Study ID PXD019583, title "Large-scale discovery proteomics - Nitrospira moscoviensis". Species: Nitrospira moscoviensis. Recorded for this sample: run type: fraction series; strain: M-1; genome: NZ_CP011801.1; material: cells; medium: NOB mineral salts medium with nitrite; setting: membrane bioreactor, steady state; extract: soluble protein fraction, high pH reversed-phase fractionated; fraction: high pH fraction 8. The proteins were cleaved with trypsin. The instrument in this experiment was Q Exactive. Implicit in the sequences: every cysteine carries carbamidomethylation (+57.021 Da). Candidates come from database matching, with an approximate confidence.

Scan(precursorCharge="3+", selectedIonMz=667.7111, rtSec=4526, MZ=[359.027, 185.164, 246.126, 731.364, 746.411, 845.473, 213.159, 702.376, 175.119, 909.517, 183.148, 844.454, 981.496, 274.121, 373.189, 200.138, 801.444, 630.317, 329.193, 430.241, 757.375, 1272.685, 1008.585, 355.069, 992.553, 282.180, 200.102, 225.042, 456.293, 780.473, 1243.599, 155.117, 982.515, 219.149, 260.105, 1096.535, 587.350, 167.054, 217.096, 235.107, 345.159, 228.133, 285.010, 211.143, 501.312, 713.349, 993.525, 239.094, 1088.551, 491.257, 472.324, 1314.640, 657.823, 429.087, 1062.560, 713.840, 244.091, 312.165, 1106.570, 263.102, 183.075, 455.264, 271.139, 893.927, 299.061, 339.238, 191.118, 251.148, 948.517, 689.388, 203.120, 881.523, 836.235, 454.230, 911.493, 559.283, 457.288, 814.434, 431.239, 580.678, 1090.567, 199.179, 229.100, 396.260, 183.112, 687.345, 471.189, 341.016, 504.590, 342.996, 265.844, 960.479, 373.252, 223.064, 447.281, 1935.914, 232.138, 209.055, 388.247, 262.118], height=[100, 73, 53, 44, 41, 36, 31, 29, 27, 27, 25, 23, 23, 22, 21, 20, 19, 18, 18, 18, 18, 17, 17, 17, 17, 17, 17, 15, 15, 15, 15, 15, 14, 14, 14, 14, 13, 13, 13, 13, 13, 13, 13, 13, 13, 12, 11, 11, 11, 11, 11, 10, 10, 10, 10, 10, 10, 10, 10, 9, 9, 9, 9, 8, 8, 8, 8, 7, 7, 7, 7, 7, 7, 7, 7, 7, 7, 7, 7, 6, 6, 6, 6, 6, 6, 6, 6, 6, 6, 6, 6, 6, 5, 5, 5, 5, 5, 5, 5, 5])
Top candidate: FDPLKKPINFVDDVVVR, probability 90% / RLSVPINEVFVGSTGVIGR picked at isotope +1, probability 5%
Elemental formula: C94H149N23O25
Theoretical neutral mass: 2000.1095 Da
Matched intensity: 11%
Bond coverage: 10 of 16
Protein match: D-lactate dehydrogenase (cytochrome) (NITMOv2_1866, A0A0K2GBE0)
Protein positions: 408-424
Observed mass: 2000.111 Da
Residues whose order the peaks leave open: F1-D2, P3-K6, P7-I8
Peak identities (top candidate):
- y1, 175.119
- y3, 373.252
- y4, 472.324
- y5, 587.350
- y6, 702.376
- y7, 801.444
- y8, 948.517
- y9, 1062.560
- y11, 1272.685
- b2, 263.102
- a2, 235.107
Apparently also in the isolation window: IVCIAQAFDHLTAETPGR [z=3] - b2 213.159, y2 232.138, y3 329.193, b3 373.189, y4 430.241, y5 559.283, y6 630.317, y7 731.364, y8 844.454, y10 1096.535, y11 1243.599, y12 1314.640